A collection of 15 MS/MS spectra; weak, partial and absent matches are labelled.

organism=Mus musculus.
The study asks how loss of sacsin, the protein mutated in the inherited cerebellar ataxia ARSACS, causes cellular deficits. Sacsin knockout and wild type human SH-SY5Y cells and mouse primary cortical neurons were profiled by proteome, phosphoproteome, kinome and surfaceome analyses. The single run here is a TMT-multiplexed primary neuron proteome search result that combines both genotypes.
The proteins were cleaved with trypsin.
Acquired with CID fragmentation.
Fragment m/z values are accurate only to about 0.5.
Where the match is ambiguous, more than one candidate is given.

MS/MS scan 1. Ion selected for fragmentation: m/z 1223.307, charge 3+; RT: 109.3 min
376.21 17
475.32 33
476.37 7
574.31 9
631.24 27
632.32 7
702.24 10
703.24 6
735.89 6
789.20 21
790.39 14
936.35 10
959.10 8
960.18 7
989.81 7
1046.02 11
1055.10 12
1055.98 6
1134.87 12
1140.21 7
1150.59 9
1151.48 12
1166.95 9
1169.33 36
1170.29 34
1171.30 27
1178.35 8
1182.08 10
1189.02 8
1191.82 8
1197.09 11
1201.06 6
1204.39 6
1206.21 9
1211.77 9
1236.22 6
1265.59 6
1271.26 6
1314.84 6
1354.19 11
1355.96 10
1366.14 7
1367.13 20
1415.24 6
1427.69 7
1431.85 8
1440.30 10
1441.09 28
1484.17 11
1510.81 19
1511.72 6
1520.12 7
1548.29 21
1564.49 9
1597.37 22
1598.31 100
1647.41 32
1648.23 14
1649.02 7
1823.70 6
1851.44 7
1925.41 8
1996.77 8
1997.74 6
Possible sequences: {"[TMT6plex]-DILLC[Carbamidomethyl]DPIPLDTEVTALSEDEYFSAGVVK[TMT6plex]": "90%"}
Peak assignments:
376.21,y1
475.32,y2
476.37,y2 isotope
574.31,y3
631.24,y4
632.32,y4 isotope
702.24,y5
703.24,y5 isotope
789.20,y6
790.39,y6 isotope
936.35,y7
959.10,b6
1046.02,b17-H2O++
1055.10,b17++
1151.48,b8-H2O
1169.33,b8
1367.13,b22++
1440.30,b23++
1597.37,b27++ or y27-NH3++
1823.70,b14

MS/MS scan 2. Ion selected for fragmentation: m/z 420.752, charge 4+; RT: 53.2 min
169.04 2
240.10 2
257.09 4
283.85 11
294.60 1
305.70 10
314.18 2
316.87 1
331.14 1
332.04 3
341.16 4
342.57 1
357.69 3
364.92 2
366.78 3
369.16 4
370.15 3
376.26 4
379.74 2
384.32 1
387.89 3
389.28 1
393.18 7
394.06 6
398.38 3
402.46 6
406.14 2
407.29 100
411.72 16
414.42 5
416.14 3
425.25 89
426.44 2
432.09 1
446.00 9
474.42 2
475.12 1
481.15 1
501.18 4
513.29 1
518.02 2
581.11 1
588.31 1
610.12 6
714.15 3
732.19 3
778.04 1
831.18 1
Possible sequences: {"[TMT6plex]-SLASGSVPAAPHK[TMT6plex]": "99%"}
Peak assignments:
257.09,y2++
283.85,y6+++
305.70,y3++
341.16,y4++
357.69,b6-H2O++
366.78,b6++
376.26,y1
407.29,b7-H2O++
411.72,y11-H2O+++
425.25,y6++
501.18,b3
610.12,y3
732.19,b6

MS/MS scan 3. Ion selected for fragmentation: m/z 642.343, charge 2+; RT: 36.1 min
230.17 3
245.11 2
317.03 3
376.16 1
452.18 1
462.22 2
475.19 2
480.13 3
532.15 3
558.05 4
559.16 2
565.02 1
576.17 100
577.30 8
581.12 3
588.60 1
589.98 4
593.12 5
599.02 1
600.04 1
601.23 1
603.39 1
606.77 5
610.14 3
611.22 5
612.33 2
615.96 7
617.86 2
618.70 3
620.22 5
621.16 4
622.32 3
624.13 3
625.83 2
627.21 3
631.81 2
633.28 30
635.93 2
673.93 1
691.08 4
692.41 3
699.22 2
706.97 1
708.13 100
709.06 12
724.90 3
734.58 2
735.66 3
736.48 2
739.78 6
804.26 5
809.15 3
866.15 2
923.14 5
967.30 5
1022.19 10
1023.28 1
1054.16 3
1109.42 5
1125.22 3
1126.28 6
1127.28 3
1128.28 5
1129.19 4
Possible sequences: {"[TMT6plex]-SYLDTGGVSR": "99%"}
Peak assignments:
317.03,b1
480.13,b2
558.05,y6-H2O
576.17,y6
577.30,y6 isotope
593.12,b3
633.28,prec-H2O++
691.08,y7
708.13,b4
709.06,b4 isotope
804.26,y8
809.15,b5
866.15,b6
923.14,b7
967.30,y9
1022.19,b8
1023.28,b8 isotope
1109.42,b9

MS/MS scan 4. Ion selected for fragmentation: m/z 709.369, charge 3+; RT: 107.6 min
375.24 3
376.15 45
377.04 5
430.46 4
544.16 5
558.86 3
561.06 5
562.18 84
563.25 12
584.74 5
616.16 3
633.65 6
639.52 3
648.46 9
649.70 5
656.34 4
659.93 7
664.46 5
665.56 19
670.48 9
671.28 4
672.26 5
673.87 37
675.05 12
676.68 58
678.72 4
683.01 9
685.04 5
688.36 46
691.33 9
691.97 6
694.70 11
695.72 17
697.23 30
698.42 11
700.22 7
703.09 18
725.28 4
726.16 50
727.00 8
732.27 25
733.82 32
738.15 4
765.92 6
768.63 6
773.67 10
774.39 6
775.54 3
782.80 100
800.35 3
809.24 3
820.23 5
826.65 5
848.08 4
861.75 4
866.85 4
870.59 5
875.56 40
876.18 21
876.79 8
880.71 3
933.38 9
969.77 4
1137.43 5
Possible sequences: {"[TMT6plex]-VSSLS[Phospho]PEQEQGLWK[TMT6plex]": "80%", "[TMT6plex]-VSS[Phospho]LSPEQEQGLWK[TMT6plex]": "10%", "[TMT6plex]-VS[Phospho]SLSPEQEQGLWK[TMT6plex]": "10%"}
Positional isomers that this scan does not fully resolve.
Peak assignments, assuming the first:
376.15,y1
377.04,y1 isotope
544.16,y2-H2O
562.18,y2
563.25,y2 isotope
584.74,b9-H3PO4++
616.16,b4
672.26,y9++
676.68,prec-H3PO4+++
726.16,b11++
732.27,y4
733.82,b12-H3PO4++
773.67,b12-H2O++
782.80,b12++
875.56,b13++
1137.43,b8

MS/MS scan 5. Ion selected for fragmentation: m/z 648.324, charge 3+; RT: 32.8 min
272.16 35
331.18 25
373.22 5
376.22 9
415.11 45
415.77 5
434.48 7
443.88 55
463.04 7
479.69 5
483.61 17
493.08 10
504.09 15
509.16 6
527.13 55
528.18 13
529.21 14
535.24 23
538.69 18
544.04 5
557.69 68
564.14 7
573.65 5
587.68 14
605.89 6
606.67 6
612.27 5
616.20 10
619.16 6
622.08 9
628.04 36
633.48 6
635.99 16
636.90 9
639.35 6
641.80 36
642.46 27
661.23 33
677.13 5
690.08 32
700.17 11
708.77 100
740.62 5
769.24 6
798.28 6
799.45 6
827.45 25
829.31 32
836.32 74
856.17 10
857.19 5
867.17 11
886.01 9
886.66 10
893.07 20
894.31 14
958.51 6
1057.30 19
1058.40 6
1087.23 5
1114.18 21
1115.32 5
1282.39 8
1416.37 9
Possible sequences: {"[TMT6plex]-NSPNNMSLSNQPGTPR": "99%"}
Peak assignments:
272.16,y2
373.22,y3
509.16,y5-H2O
527.13,y5
529.21,y10++
535.24,b8-H2O++
587.68,b9++
635.99,b10-H2O++
708.77,b11++ or y13++
769.24,y7
827.45,b14-H2O++
836.32,b14++

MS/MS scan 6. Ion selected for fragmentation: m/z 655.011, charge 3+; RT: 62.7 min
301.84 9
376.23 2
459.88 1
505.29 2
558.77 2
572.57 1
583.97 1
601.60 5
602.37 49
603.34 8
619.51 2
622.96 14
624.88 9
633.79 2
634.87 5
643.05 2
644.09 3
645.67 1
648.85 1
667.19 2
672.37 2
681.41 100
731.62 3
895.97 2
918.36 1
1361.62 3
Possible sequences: {"[TMT6plex]-VTQC[Carbamidomethyl]EASENIPEK[TMT6plex]": "99%"}
Peak assignments:
301.84,y3++
376.23,y1
505.29,y2
602.37,y3
603.34,y3 isotope
622.96,y9++
624.88,b9++
681.41,b10++
918.36,b6
1361.62,b10

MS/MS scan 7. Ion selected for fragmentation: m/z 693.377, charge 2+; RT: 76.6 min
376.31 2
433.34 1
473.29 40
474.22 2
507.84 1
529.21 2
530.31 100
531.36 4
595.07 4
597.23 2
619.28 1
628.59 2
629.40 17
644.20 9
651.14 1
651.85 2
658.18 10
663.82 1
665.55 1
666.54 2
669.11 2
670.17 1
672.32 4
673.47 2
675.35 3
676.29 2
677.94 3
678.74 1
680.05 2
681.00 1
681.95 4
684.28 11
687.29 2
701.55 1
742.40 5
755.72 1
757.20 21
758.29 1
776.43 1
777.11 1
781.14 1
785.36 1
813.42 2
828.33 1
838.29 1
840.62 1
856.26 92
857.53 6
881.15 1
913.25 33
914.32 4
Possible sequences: {"[Acetyl]-SEADQALVGPK[TMT6plex]": "99%"}
Peak assignments:
376.31,y1
473.29,y2
474.22,y2 isotope
530.31,y3
531.36,y3 isotope
629.40,y4
644.20,b6
684.28,prec-H2O++
742.40,y5
757.20,b7
758.29,b7 isotope
856.26,b8
913.25,b9
914.32,b9 isotope

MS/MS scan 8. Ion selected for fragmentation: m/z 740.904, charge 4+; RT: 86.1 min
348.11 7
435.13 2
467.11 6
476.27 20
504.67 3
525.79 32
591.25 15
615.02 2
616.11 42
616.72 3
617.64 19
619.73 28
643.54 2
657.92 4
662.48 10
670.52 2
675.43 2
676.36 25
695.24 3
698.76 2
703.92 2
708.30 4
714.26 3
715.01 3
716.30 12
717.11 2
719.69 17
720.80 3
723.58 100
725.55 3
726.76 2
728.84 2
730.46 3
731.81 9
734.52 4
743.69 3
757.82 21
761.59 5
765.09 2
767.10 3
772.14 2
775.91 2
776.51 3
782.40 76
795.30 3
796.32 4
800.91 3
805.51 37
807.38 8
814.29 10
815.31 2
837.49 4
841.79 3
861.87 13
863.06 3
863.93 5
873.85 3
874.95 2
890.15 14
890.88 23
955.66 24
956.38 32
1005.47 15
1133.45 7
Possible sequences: {"[TMT6plex]-LGTDPTHVMGLYPDLLPTDYRK[TMT6plex]": "99%"}
Peak assignments:
476.27,b7++
525.79,b8++
591.25,b9++
616.11,b4
619.73,b10++
676.36,b11++
757.82,b12++
782.40,y18+++
805.51,y11++
814.29,b6
815.31,b6 isotope
861.87,y12++
863.93,b14++
890.88,y13++
956.38,y14++
1005.47,y15++

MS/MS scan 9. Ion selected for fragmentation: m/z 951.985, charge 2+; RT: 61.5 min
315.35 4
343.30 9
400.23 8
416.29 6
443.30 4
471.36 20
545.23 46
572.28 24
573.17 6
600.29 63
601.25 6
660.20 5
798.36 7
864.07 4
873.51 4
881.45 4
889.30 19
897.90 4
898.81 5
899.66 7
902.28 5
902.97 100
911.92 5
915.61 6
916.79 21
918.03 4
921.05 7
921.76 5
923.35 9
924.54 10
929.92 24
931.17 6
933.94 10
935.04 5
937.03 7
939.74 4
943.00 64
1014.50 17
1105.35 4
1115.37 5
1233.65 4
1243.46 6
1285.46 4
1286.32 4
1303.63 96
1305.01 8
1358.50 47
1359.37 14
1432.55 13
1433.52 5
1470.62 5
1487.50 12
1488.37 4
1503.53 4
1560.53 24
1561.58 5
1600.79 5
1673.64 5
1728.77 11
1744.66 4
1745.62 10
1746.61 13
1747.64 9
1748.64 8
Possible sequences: {"[TMT6plex]-LGAEPTSETQDELQR": "99%"}
Peak assignments:
315.35,a1
343.30,b1
400.23,b2
416.29,y3
443.30,a3
471.36,b3
545.23,y4
572.28,a4
600.29,b4
601.25,b4 isotope
660.20,y5
798.36,b6
889.30,y7
943.00,prec-H2O++
1014.50,b8
1105.35,y9
1115.37,b9
1243.46,b10
1285.46,y11-H2O
1286.32,y11-H2O isotope
1303.63,y11
1358.50,b11
1359.37,b11 isotope
1432.55,y12
1433.52,y12 isotope
1470.62,b12-NH3
1487.50,b12
1488.37,b12 isotope
1503.53,y13
1560.53,y14
1561.58,y14 isotope
1600.79,b13
1728.77,b14

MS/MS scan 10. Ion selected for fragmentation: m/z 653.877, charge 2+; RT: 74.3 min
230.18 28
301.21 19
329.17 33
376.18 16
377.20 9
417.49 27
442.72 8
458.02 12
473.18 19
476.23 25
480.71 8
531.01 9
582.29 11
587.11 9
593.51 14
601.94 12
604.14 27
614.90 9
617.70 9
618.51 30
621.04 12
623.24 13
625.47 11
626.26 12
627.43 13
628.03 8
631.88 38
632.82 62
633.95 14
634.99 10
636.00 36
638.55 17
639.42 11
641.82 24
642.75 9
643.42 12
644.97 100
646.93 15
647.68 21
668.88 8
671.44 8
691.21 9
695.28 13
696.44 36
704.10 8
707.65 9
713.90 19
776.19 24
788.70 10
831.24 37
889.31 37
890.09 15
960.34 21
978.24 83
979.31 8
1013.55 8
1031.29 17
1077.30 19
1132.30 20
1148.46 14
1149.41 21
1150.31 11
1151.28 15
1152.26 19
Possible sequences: {"[TMT6plex]-VFWNLAATR": "99%"}
Peak assignments:
301.21,a1
329.17,b1
458.02,b2-H2O
476.23,b2
480.71,y8-H2O++
531.01,y5
644.97,prec-H2O++
776.19,b4
831.24,y7
889.31,b5
960.34,b6
978.24,y8
979.31,y8 isotope
1031.29,b7
1132.30,b8

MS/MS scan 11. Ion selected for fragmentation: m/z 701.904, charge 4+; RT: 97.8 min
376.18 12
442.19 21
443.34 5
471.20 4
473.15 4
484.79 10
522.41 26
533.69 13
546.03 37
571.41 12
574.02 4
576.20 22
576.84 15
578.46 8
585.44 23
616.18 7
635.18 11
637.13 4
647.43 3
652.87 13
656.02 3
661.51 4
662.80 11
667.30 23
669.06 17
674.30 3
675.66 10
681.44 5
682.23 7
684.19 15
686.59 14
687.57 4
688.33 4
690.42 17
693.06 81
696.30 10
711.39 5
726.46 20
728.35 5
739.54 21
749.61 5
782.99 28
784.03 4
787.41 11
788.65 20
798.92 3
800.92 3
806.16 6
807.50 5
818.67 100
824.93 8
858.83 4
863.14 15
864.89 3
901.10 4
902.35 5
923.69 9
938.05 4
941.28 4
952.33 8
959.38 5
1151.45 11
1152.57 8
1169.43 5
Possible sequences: {"[TMT6plex]-AK[TMT6plex]YEQLLFLAPLGTTEEPLGR": "99%"}
Peak assignments:
442.19,y4
443.34,y4 isotope
571.41,y5
585.44,y11++
652.87,b7++
726.46,b8++
782.99,b9++
807.50,y15++
818.67,b10++
902.35,y8
923.69,b12++
952.33,b13++
959.38,y9

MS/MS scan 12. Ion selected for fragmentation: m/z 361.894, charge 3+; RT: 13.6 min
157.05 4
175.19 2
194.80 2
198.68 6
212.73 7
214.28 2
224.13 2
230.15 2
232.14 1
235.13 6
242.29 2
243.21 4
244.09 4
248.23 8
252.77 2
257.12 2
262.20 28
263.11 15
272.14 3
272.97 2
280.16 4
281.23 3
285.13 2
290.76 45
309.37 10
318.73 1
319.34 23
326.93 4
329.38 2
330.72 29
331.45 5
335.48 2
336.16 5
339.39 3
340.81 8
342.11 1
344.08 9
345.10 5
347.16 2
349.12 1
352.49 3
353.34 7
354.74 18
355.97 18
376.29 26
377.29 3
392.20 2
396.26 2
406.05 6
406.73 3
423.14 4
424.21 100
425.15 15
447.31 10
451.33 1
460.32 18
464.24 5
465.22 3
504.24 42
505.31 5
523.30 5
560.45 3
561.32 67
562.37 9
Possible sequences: {"[TMT6plex]-GHVGGAK[TMT6plex]": "99%"}
Peak assignments:
262.20,b3++
290.76,b4++
319.34,b5++
330.72,y5++
354.74,b6++
376.29,y1
377.29,y1 isotope
424.21,b2
425.15,b2 isotope
447.31,y2
504.24,y3
523.30,b3
561.32,y4
562.37,y4 isotope

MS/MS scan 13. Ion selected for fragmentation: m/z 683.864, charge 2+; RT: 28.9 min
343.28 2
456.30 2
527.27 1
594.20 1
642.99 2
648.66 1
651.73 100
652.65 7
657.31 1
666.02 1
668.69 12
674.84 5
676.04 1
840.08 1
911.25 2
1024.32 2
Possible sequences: {"[TMT6plex]-LIASNSTM[Oxidation]ER": "75%", "[TMT6plex]-LLASGAM[Oxidation]SESR": "15%"}
The fragments do not clearly separate these candidates.
Peak assignments, assuming the first:
674.84,prec-H2O++
911.25,y8
1024.32,y9

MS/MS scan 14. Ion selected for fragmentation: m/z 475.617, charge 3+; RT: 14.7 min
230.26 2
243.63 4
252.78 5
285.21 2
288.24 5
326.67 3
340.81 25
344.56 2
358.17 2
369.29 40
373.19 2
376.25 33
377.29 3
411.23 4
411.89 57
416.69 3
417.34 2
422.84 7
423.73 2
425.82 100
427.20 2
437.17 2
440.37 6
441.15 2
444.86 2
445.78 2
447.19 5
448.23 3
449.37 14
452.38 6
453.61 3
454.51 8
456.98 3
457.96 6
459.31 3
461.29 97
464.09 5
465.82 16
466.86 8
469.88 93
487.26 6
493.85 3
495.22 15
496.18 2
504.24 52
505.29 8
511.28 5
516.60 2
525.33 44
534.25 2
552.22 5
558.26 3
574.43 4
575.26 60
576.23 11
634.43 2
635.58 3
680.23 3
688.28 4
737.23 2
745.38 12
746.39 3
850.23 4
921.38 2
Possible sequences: {"[TMT6plex]-QHGQGLAQK[TMT6plex]": "99%"}
Peak assignments:
340.81,b4++
369.29,b5++
376.25,y1
377.29,y1 isotope
425.82,b6++
461.29,b7++
465.82,y7++
469.88,prec-H2O+++
487.26,y2-NH3
495.22,b2
496.18,b2 isotope
504.24,y2
505.29,y2 isotope
525.33,b8++
552.22,b3
558.26,y3-NH3
575.26,y3
576.23,y3 isotope
680.23,b4
688.28,y4
737.23,b5
745.38,y5
746.39,y5 isotope
921.38,b7

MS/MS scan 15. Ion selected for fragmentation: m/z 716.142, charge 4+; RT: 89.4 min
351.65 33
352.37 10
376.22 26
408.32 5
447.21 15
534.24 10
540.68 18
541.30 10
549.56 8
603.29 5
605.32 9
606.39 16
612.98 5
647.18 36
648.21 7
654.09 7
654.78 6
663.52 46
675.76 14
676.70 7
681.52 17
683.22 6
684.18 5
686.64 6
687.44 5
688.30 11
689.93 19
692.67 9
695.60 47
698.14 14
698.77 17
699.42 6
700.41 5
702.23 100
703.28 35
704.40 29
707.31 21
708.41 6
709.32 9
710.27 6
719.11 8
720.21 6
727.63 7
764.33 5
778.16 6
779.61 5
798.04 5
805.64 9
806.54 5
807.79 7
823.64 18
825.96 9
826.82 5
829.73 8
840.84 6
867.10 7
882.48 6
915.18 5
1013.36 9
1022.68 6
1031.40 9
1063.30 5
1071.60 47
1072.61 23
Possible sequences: {"[TMT6plex]-VC[Carbamidomethyl]SAAPPSVLNETGFSLTVPASAK[TMT6plex]": "90%"}
Peak assignments:
351.65,y5++
376.22,y1
447.21,y2
534.24,y3
605.32,y4
606.39,b10++
647.18,b4
648.21,b4 isotope
663.52,b11++
702.23,y5
703.28,y5 isotope
825.96,y14++
882.48,y15++
1031.40,b18++
1071.60,b19-H2O++